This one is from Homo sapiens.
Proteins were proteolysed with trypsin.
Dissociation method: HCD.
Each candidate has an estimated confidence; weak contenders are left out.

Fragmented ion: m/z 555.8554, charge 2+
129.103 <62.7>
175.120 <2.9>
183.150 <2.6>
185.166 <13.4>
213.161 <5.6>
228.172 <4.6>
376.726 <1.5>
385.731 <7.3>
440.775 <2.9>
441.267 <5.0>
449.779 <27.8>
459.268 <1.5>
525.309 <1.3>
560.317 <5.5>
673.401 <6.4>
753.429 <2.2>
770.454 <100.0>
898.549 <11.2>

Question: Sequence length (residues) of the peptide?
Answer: 10 residues long.

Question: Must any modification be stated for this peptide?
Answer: No modifications to list.

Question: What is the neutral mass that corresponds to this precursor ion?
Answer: Evaluating 2 × (m/z − 1.00728) gives 1109.696 Da.

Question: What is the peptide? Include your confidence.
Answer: LVKPLTNVAR
P(correct): 99%
Alternatives: none found

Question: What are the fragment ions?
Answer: y7 = 770.45, y8²⁺ = 449.78, a2 = 185.17, y8 = 898.55, y7²⁺ = 385.73, y6 = 673.40, b2 = 213.16, y5 = 560.32, y8-NH3²⁺ = 441.27, int VK = 228.17, y1 = 175.12, y8-H2O²⁺ = 440.78, y7-NH3 = 753.43, y4 = 459.27, y7-H2O²⁺ = 376.73

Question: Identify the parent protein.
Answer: Bone morphogenetic protein 15 (BMP15, O95972), residues 97 to 106.